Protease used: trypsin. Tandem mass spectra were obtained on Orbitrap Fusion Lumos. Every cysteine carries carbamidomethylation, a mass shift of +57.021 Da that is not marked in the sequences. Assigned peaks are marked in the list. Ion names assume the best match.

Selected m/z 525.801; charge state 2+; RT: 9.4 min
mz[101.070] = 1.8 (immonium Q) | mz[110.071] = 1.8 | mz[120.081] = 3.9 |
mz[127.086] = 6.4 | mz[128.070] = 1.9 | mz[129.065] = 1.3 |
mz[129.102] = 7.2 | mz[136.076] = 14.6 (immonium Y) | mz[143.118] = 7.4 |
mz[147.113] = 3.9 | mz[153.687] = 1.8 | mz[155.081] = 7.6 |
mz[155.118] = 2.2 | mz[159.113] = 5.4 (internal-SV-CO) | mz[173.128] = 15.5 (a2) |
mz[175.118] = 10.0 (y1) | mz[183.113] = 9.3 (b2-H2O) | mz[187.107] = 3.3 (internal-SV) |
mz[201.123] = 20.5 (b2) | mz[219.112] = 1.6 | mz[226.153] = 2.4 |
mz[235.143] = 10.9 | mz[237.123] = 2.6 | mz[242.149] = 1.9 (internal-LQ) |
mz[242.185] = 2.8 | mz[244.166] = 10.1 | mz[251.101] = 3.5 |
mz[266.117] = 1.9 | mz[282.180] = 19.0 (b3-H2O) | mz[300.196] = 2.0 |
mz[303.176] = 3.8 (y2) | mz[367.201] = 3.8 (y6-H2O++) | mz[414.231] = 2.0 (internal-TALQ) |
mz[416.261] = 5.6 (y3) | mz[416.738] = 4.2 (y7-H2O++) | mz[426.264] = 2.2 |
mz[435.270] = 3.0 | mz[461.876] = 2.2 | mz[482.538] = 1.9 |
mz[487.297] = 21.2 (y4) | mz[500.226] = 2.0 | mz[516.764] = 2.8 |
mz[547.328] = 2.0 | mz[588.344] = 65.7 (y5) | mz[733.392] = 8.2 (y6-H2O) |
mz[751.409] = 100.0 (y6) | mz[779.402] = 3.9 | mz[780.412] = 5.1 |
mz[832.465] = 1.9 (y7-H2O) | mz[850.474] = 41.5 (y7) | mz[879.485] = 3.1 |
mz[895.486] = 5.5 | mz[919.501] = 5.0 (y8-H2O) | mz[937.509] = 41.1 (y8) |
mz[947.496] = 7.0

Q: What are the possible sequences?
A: LSVYTALQR (0.99)

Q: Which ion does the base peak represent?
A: The peak at m/z 751.409 is y6: the last 6 residues (YTALQR), charge 1+.